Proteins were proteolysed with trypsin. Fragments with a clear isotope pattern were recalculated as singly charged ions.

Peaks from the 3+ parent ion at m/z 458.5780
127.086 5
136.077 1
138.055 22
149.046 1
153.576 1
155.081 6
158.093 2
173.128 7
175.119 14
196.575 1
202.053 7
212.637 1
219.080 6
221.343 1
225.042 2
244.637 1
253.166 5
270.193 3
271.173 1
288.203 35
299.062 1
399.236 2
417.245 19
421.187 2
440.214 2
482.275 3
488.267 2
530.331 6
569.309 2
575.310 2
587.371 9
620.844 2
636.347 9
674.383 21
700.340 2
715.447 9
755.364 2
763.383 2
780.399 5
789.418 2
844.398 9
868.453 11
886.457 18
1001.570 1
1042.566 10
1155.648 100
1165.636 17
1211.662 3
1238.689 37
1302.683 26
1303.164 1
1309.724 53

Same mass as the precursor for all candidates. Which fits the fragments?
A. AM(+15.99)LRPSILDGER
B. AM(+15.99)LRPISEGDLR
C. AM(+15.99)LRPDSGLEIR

Option C, AM(+15.99)LRPDSGLEIR.

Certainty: 99%
Ion assignments: {"y10": 1155.648, "y11-CH4SO": 1238.689, "y2": 288.203, "y11": 1302.683, "y6": 674.383, "y3": 417.245, "y8": 886.457, "y1": 175.119, "y8-H2O": 868.453, "y9": 1042.566, "b6-CH4SO": 636.347, "b8": 844.398, "y4": 530.331, "b2": 219.080, "b2-CH4SO": 155.081, "b8-CH4SO": 780.399, "y2-H2O": 270.193, "internal-LRPD": 482.275, "y3-H2O": 399.236, "y1-NH3": 158.093, "y7": 789.418, "b4": 488.267, "b6": 700.340, "b4++": 244.637, "y2-NH3": 271.173}